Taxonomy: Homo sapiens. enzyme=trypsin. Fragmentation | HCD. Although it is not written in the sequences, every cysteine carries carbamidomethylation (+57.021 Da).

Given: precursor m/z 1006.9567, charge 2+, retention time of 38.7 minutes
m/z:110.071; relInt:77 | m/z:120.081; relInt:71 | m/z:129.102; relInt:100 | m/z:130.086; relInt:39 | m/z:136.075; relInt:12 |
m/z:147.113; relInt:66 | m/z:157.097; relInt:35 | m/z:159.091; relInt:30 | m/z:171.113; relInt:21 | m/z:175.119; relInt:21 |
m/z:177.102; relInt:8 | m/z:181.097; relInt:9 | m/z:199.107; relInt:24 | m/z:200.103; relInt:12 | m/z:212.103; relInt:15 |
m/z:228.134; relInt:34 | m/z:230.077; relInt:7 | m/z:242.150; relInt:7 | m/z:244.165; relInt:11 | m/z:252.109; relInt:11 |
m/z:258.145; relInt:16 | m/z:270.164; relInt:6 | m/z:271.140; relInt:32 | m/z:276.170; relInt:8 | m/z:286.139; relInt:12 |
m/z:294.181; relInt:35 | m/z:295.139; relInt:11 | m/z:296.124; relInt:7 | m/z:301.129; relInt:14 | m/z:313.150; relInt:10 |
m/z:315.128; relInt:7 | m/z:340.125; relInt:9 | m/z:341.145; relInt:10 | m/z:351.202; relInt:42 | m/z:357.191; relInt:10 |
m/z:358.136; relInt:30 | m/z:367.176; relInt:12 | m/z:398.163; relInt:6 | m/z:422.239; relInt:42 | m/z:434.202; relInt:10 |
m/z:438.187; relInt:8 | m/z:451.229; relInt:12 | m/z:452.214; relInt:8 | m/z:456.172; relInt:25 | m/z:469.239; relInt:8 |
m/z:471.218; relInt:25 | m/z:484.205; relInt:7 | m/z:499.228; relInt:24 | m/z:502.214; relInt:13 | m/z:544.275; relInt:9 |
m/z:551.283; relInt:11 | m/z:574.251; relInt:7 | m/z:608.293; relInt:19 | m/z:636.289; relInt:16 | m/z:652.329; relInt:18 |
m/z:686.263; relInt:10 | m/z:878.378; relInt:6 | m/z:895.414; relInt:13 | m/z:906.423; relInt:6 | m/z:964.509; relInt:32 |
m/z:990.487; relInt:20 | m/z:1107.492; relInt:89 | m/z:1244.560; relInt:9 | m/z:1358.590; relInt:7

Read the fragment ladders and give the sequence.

The precursor at m/z 1006.9567, charge 2+, has a neutral mass of 2011.899 Da.

With water plus a proton (19.018) as the starting point, the y ladder from the C-terminus reads:
y1 147.113: +128.095 = K
y2 294.181: +147.068 = F
y3 351.202: +57.021 = G
y4 422.239: +71.037 = A
y5 551.283: +129.044 = E
y6 652.329: +101.046 = T
y8 895.414: +243.085 = tentatively D + Q, or E + N, or G + W, order unknown
y10 1107.492: +212.078 = tentatively D + P, order unknown
y11 1244.560: +137.068 = H
y12 1358.590: +114.030 = N
From the final y ion to the whole peptide (MH+): 654.32 = a gap that this step does not resolve

The b series is read from the N-terminus and starts from a proton (1.007):
b? 157.097: +156.090 = tentatively R, or G + V, order unknown
b? 271.140: +114.043 = N
b? 469.239: +198.099 = tentatively P + T, order unknown
b? 906.423: +437.184 = a gap that this step does not resolve

The complement of y 1358.590 lies 186.08 from b 469.239: W

That gives [156.090 Da]N[198.099 Da]WNH[212.078 Da][243.085 Da]TEAGFK; these steps do not settle the rest.

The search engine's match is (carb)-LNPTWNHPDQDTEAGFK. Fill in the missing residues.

156.090 Da is (carb)-L, whose residues add up to 156.090.
198.099 Da is PT, whose residues add up to 198.100.
212.078 Da is PD, whose residues add up to 212.080.
243.085 Da is QD, whose residues add up to 243.086.
The whole peptide comes to 2011.902 Da, against 2011.899 measured.

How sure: very high
Annotation: 147.11 = y1 +K, 294.18 = y2 +F, 351.20 = y3 +G, 422.24 = y4 +A, 551.28 = y5 +E, 652.33 = y6 +T, 895.41 = y8 +QD, 1107.49 = y10 +PD, 1244.56 = y11 +H, 1358.59 = y12 +N, 157.10 = b1 +(carb)-L, 271.14 = b2 +N, 469.24 = b4 +PT, 906.42 = b7 +WNH, 130.09 = y1-NH3, 276.17 = y2-H2O, 451.23 = b4-H2O, 452.21 = b4-NH3, 129.10 = a1, 171.11 = int(PT-CO), 181.10 = int(PT-H2O), 199.11 = int(PT), 212.10 = int(NP), 252.11 = int(NH), 295.14 = int(NPT-H2O), 301.13 = int(WN), 313.15 = int(NPT), 341.15 = int(PDQ), 438.19 = int(WNH), 456.17 = int(PDQD), 499.23 = int(NPTW), 636.29 = int(PTWNH), 686.26 = int(PDQDTE), 110.07 = imm H, 120.08 = imm F, 159.09 = imm W